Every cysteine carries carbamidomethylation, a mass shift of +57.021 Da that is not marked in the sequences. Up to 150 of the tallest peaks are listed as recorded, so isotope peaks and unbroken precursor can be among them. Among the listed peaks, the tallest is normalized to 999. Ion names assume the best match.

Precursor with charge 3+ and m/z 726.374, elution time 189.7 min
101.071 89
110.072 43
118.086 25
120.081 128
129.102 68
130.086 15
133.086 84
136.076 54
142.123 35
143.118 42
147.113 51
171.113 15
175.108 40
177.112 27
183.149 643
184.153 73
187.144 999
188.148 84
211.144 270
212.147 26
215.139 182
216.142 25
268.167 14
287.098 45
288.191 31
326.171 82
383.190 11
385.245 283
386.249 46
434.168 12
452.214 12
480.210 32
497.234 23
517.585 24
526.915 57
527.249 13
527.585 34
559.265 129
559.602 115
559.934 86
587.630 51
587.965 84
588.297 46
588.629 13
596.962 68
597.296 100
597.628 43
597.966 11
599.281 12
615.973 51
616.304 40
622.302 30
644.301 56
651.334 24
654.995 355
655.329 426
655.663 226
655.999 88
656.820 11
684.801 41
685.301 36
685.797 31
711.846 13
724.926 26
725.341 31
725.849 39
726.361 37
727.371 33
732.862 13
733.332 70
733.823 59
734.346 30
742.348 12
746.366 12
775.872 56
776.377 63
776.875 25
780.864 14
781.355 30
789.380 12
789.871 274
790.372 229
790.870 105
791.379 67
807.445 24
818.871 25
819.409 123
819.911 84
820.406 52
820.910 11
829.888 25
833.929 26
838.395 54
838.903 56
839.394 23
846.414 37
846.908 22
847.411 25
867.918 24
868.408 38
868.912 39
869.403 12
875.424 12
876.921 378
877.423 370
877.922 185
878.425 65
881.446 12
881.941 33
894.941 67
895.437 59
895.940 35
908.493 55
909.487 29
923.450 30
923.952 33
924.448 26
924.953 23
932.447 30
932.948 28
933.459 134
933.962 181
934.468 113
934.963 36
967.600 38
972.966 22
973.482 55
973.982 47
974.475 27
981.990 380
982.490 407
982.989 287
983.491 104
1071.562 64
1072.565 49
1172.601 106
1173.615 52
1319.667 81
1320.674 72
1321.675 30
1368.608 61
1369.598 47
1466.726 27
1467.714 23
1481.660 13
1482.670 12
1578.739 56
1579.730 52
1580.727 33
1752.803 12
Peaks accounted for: 118.09 y1 +V | 175.11 y2 +G | 288.19 y3 +I | 385.25 y4 +P | 651.33 y6 +HE | 326.17 y6++ | 807.45 y7 +R | 908.49 y8 +T | 1071.56 y9 +Y | 1172.60 y10 +T | 1319.67 y11 +F | 1466.73 y12 +F | 819.41 y14++ +GN | 1752.80 y15 +D | 876.92 y15++ | 933.46 y16++ +I | 981.99 y17++ +P | 655.00 y17+++ | 215.14 b2 +TI | 867.92 y15-H2O++ | 868.41 y15-NH3++ | 972.97 y17-H2O++ | 973.48 y17-NH3++ | 187.14 a2 | 143.12 int IG-CO | 171.11 int IG | 183.15 int IP-CO | 211.14 int IP | 268.17 int PIG | 287.10 int DGN | 383.19 int PIDG | 434.17 int DGNF | 497.23 int PIDGN | 644.30 int PIDGNF | 110.07 imm H | 120.08 imm F | 136.08 imm Y | 184.15 int IP-CO M+1 | 188.15 a2 M+1 | 212.15 int IP M+1 | 216.14 b2 M+1 | 386.25 y4 M+1 | 655.33 y17+++ M+1 | 655.66 y17+++ M+2 | 656.00 y17+++ M+3 | 819.91 y14++ M+1 | 820.41 y14++ M+2 | 820.91 y14++ M+3 | 868.91 y15-NH3++ M+1 | 877.42 y15++ M+1 | 877.92 y15++ M+2 | 878.43 y15++ M+3 | 933.96 y16++ M+1 | 934.47 y16++ M+2 | 934.96 y16++ M+3 | 973.98 y17-NH3++ M+1 | 974.48 y17-NH3++ M+2 | 982.49 y17++ M+1 | 982.99 y17++ M+2 | 983.49 y17++ M+3 | 1072.57 y9 M+1 | 1173.62 y10 M+1 | 1320.67 y11 M+1 | 1321.68 y11 M+2
Top candidate: TIPIDGNFFTYTRHEPIGV (confidence 99%)
Calculated monoisotopic mass: 2176.0953 Da
Cleavages seen: 15 of 18
Neutral mass: 2176.100 Da
Order not fixed by the main ion series: T1-I2, G6-N7, H14-E15

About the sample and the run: The sample derives from Homo sapiens. Sample conditions: method: Q Exactive, LC-MS/MS. Tandem mass spectra were obtained by HCD.